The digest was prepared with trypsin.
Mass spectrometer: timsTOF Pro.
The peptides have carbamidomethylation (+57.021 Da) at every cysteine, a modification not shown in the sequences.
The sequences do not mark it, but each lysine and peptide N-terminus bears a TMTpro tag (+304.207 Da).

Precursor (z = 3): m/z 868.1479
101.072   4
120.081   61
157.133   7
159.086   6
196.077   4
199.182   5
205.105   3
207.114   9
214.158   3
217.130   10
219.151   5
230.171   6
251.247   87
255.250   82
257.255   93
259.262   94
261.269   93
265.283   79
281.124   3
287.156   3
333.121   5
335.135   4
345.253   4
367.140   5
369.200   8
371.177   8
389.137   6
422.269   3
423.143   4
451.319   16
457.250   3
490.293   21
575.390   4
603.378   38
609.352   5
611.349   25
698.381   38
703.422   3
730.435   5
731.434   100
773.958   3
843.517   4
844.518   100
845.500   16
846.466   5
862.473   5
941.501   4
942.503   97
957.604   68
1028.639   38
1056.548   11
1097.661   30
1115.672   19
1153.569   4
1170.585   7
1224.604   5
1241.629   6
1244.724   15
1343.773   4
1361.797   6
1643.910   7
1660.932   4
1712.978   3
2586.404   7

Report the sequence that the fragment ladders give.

Precursor at m/z 868.1479 and 3+, hence neutral mass 2601.422 Da.

Starting from water plus a proton (19.018), the y series reads from the C-terminus:
y1 451.319: +432.301 = K(+304.21)
y2 611.349: +160.030 = C(+57.02)
y3 698.381: +87.032 = S
y5 942.503: +244.122 = tentatively F + P, or L/I + M, order unknown
y6 1056.548: +114.045 = N
y7 1170.585: +114.037 = N
y8 1241.629: +71.044 = A
From the final y ion to the whole peptide (MH+): 1360.80 = a stretch that the mass alone does not identify

b-ion series, N-terminus onward, starting at 1.007 (a proton):
b2 490.293: +489.286 = tentatively A + N, or G + Q, after taking off the terminal +304.21, order unknown
b3 603.378: +113.085 = L/I
b4 731.434: +128.056 = Q
b5 844.518: +113.084 = L/I
b6 957.604: +113.086 = L/I
b7 1028.639: +71.035 = A
b8 1115.672: +87.033 = S
b10 1361.797: +246.125 = tentatively F + V, order unknown
b? 1660.932: +299.135 = a stretch that the mass alone does not identify

Result: [489.286 Da]LQLLAS[246.125 Da]ANN[244.122 Da]SCK, incomplete where a mass is shown. Any L could be I.

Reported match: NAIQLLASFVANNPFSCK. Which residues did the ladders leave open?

The gap of 489.286 is [TMTpro]-NA, calculated 489.287.
The gap of 246.125 is FV, calculated 246.137.
The gap of 244.122 is PF, calculated 244.121.
Whole peptide: calculated 2601.423 Da, measured 2601.422.

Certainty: firm
Assigned peaks: y1+ = 451.319; y2+ = 611.349; y3+ = 698.381; y5+ = 942.503; y6+ = 1056.548; y7+ = 1170.585; y8+ = 1241.629; b2+ = 490.293; b3+ = 603.378; b4+ = 731.434; b5+ = 844.518; b6+ = 957.604; b7+ = 1028.639; b8+ = 1115.672; b10+ = 1361.797; b13+ = 1660.932; y7-NH3+ = 1153.569; y8-NH3+ = 1224.604; b8-H2O+ = 1097.661; b9-H2O+ = 1244.724; b13-NH3+ = 1643.910; precursor-NH3+++ = 862.473; imm. Q = 101.072; imm. F = 120.081